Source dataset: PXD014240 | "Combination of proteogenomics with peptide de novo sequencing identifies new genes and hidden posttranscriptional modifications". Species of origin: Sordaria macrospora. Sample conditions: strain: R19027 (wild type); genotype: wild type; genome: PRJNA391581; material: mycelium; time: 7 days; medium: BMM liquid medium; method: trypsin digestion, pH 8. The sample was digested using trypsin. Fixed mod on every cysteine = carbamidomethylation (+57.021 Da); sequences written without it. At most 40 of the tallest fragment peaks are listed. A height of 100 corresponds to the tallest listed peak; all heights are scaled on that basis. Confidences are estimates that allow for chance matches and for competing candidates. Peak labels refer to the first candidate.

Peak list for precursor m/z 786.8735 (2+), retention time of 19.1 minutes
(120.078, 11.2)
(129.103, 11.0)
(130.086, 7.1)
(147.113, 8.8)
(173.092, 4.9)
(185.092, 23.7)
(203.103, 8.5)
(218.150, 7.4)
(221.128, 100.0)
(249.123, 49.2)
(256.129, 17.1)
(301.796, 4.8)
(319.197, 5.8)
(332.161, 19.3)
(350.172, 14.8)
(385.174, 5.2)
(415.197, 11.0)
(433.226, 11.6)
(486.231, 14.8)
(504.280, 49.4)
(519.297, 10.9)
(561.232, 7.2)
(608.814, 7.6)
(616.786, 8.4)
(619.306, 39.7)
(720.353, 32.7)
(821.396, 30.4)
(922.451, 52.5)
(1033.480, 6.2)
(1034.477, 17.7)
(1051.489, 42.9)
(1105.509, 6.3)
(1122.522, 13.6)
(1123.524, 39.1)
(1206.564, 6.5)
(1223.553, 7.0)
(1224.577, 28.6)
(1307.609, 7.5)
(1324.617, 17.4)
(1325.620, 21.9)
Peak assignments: F immonium 120.078; y(1)-H2O 129.103; y(1)-NH3 130.086; y(1) 147.113; internal TA 173.092; internal TT-H2O 185.092; internal TT 203.103; y(2) 218.150; a(2) 221.128; b(2) 249.123; y(3) 319.197; b(3)-H2O 332.161; b(3) 350.172; y(5) 504.280; y(6) 619.306; y(7) 720.353; y(8) 821.396; y(9) 922.451; y(10)-H2O 1033.480; y(10)-NH3 1034.477; y(10) 1051.489; y(11)-NH3 1105.509; y(11) 1122.522; y(12)-NH3 1206.564; y(12) 1223.553; y(13)-NH3 1307.609; y(13) 1324.617; y(13) isotope 1325.620
Rank 1: TFTTAETTTN[Deamidated]ANTAK
Match probability: 0.90
Other contenders: TFTTAETTTNAN[Deamidated]TAK 0.05
Modified residues: deamidation on N10 | Theoretical neutral mass: 1571.7315 Da | Precursor mass error: +0.6 ppm | Intensity explained: 79% | From protein: Glucose-6-phosphate isomerase (SMACR_00816, A0A8S9A3C7) | Protein's organism: Sordaria macrospora | Observed mass: 1571.732 Da